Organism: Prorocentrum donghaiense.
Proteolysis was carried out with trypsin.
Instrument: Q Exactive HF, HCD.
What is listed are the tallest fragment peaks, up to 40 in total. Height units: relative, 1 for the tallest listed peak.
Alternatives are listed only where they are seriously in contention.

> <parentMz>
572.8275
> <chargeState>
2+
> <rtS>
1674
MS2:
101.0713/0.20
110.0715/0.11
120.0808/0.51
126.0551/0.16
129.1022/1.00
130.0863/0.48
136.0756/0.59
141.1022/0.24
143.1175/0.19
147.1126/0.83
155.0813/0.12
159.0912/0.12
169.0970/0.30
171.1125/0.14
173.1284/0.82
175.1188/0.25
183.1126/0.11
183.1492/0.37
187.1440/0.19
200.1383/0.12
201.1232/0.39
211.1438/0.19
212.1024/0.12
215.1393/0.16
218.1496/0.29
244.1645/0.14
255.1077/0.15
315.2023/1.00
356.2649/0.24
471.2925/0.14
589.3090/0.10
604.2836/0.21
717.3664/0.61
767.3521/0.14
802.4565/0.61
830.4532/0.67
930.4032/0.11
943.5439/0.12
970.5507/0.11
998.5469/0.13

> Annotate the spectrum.
  147.1126 y1
  218.1496 y2
  315.2023 y3
  589.3090 b5
  717.3664 b6
  830.4532 b7
  998.5469 b9
  129.1022 y1-H2O
  130.0863 y1-NH3
  200.1383 y2-H2O
  201.1232 y2-NH3
  255.1077 b2-NH3
  802.4565 a7
  970.5507 a9
  141.1022 internal PA-CO
  143.1175 internal LG-CO
  169.0970 internal PA
  171.1125 internal LG
  183.1492 internal LP-CO
  211.1438 internal LP
  101.0713 Imm-Q
  120.0808 Imm-F

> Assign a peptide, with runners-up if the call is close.
DRFLGQLPAK
Chance of being right: 99%

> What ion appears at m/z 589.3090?
The ion b5 accounts for m/z 589.3090: the first 5 residues (DRFLG), charge 1+.

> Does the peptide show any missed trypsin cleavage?
Total missed: 1 (after R2).